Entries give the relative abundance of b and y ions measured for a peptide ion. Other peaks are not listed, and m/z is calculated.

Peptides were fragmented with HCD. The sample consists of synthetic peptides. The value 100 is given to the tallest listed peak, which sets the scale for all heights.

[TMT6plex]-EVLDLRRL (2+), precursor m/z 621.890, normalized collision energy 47
<pre>
132.102 [3] = y1
288.203 [38] = y2
359.213 [82] = b1
444.304 [6] = y3
458.281 [51] = b2
556.343 [7] = b7++
557.388 [15] = y4
571.365 [23] = b3
686.392 [100] = b4
799.476 [11] = b5
</pre>

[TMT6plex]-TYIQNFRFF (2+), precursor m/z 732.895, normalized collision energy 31
<pre>
313.155 [25] = y2
331.218 [50] = b1
494.281 [50] = b2
576.822 [100] = b7++
607.365 [50] = b3
735.424 [50] = b4
849.467 [50] = b5
858.426 [25] = y6
1134.573 [25] = y8
</pre>

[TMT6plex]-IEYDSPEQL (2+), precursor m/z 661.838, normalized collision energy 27
<pre>
132.102 [2] = y1
260.160 [17] = y2
343.254 [2] = b1
472.297 [4] = b2
486.256 [17] = y4
573.288 [2] = y5
635.360 [4] = b3
750.387 [24] = b4
837.419 [100] = b5
1063.515 [44] = b7
1191.573 [4] = b8
</pre>

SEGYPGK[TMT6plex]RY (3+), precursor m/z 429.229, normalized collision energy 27
<pre>
217.082 [8] = b2
274.103 [4] = b3
376.734 [2] = y4++
425.261 [29] = y5++
506.793 [5] = y6++
535.303 [100] = y7++
599.825 [9] = y8++
</pre>